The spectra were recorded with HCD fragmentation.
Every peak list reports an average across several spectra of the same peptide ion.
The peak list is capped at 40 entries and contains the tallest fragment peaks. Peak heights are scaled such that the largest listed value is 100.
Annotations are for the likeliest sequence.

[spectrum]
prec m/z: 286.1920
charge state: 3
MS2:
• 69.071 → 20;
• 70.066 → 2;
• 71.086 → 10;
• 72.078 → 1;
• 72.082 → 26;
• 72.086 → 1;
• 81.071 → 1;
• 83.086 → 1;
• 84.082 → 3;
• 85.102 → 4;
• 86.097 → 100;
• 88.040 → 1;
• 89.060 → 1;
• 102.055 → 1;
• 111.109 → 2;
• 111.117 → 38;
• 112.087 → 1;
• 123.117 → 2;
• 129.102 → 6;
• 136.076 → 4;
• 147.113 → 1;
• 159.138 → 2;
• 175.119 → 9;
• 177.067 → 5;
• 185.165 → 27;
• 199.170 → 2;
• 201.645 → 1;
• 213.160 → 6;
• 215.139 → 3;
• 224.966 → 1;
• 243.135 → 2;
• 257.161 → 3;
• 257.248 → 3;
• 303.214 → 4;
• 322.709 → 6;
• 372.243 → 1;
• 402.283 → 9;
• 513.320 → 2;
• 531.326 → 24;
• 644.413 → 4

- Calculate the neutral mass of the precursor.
  855.554 Da, from (m/z − 1.00728) × 3.

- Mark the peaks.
  175.119 [y1], 303.214 [y2], 402.283 [y3], 201.645 [y3^2+], 531.326 [y4], 644.413 [y5], 322.709 [y5^2+], 372.243 [y6^2+], 213.160 [b2], 513.320 [y4-H2O], 257.161 [y4-H2O^2+], 185.165 [a2], 215.139 [int IE-CO], 243.135 [int IE], 72.082 [V immonium], 84.082 [K-NH3 immonium], 86.097 [L/I immonium], 102.055 [E immonium], 112.087 [R-NH3 immonium]

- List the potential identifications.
  IVIEVKR 99%

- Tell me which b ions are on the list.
  b2.

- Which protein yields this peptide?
  DNA gyrase subunit A (gyrA, P0AES4), residues 303 to 309.

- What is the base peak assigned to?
  That's L/I immonium at m/z 86.097, in other words the immonium ion of leucine or isoleucine.